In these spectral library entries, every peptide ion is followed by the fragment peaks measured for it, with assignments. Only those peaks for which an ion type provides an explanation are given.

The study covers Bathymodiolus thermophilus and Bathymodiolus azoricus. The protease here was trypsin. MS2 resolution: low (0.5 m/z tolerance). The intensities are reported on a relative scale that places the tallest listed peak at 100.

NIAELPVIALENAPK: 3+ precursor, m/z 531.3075
200.19 14 a2
228.14 14 b2
244.24 18 y2
428.39 20 y8++ or b4
461.30 25 b9++
513.37 12 a5
558.36 27 y5
666.11 9 b13-H2O++
671.46 20 y6
674.95 27 b13++
682.91 100 y13++
737.29 23 b7
742.48 13 y7
850.46 10 b8
921.52 15 b9
Probability correct: 99%

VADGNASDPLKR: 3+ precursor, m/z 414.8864
143.14 2 a2
171.02 4 b2
358.14 13 y6++
405.59 35 b9-H2O++
479.35 7 y9++
537.01 100 y10++
572.47 29 y11++
Probability correct: 98%